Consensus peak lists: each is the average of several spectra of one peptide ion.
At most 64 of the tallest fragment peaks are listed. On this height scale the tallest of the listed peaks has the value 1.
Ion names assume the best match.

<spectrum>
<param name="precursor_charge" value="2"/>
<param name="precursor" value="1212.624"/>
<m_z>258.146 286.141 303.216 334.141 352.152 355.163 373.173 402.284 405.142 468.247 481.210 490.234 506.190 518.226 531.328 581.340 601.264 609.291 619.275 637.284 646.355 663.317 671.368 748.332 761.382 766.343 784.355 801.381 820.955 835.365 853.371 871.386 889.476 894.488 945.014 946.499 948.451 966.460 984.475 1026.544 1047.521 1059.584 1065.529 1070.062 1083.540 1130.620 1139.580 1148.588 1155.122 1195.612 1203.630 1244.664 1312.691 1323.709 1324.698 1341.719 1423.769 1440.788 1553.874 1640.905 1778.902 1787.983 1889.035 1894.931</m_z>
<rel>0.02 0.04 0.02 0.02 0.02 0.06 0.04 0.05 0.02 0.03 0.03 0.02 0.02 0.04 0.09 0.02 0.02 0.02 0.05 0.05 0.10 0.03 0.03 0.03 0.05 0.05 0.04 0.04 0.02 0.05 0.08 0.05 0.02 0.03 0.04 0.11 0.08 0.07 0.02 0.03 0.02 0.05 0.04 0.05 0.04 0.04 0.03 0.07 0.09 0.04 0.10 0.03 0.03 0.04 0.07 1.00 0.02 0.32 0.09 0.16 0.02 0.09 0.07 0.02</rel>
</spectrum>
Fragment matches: a3 = 258.146, b3 = 286.141, y2 = 303.216, int(SYT-H2O) = 334.141, int(SYT) = 352.152, b4-H2O = 355.163, b4 = 373.173, y3 = 402.284, b5-H2O = 518.226, y4 = 531.328, int(PNALGK) = 581.340, a6 = 609.291, b6-H2O = 619.275, b6 = 637.284, y5 = 646.355, y12++ = 671.368, y6 = 761.382, b7-H2O = 766.343, b7 = 784.355, y15++ = 820.955, b8-H2O = 853.371, b8 = 871.386, y7 = 889.476, y16++ = 894.488, y17++ = 945.014, y8 = 946.499, b9-H2O = 966.460, b9 = 984.475, y18++ = 1026.544, y9 = 1059.584, b10-H2O = 1065.529, y19++ = 1070.062, b10 = 1083.540, y10 = 1130.620, b21++ = 1139.580, y21++ = 1155.122, prec-H2O++ = 1203.630, y11 = 1244.664, y12-H2O = 1323.709, y12-NH3 = 1324.698, y12 = 1341.719, y13-NH3 = 1423.769, y13 = 1440.788, y14 = 1553.874, y15 = 1640.905, b17 = 1778.902, y16 = 1787.983, y17 = 1889.035
Best match: DGISYTFSIVPNALGKDDEVRK (prob. 0.99)
Molecular formula: C107H170N28O36 | Theoretical neutral mass: 2423.2333 Da | Intensity explained: 87% | Cleavages seen: 20 of 21 | Protein's organism: Escherichia coli | Order not shown by the fragments: G2-I3

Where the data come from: Taxonomy: Escherichia coli. Dissociation method: HCD.